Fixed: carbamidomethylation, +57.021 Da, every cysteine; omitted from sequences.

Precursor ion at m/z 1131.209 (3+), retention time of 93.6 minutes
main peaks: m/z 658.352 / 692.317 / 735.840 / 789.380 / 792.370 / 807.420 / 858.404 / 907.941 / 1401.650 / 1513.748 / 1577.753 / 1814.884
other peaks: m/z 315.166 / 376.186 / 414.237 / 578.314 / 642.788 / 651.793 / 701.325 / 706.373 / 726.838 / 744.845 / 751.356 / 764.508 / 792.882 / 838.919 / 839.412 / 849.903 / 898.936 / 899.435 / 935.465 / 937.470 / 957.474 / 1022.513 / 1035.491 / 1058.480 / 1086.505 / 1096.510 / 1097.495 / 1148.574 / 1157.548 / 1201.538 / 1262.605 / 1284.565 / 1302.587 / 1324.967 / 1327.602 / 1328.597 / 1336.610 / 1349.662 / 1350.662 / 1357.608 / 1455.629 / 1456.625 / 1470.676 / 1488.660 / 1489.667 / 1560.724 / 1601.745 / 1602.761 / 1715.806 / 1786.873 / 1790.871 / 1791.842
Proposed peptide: RLSATEPSDEDTVSLNVPMSNIM[Oxidation]EEEQIIK, 90%
PTMs: oxidation on M23; Elemental formula: C141H235N37O55S2; Monoisotopic mass: 3390.6171 Da; Bonds covered: 14 of 29; Precursor neutral mass: 3390.605 Da; Stretches of unproven order: R1-E6, P7-D9, P18-M19, M23-K30
Assigned peaks:
y13: 1577.753
b17++: 907.941
y13++: 789.380
b17: 1814.884
b6: 658.352
b13: 1401.650
y13-CH4SO: 1513.748
b13-H2O++: 692.317
b15-H2O++: 792.370
b14-H2O++: 735.840
b16++: 858.404
b16: 1715.806
y8: 1035.491
b14++: 744.845
b17-NH3++: 899.435
b12++: 651.793
internal SLN: 315.166
y15: 1790.871
b11: 1201.538
b12-H2O: 1284.565
b12: 1302.587
y11 13C: 1350.662
y9: 1148.574
b15-NH3++: 792.882
b14-H2O: 1470.676
y11: 1349.662
b12-H2O++: 642.788
b13++: 701.325
y14++: 838.919
b16-NH3++: 849.903
b17-H2O++: 898.936
internal VSLN: 414.237
a17: 1786.873
b10: 1086.505
b14 13C: 1489.667
b14: 1488.660
b9: 957.474
b15: 1601.745
y10: 1262.605
y13-NH3: 1560.724

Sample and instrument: Sample organism: Homo sapiens. Sample conditions: strain: U2OS; treatment: untreated; time: 0 h; extract: His10-SUMO-2 conjugate purification (denaturing). The peptides result from digestion with trypsin. Dissociation method: HCD.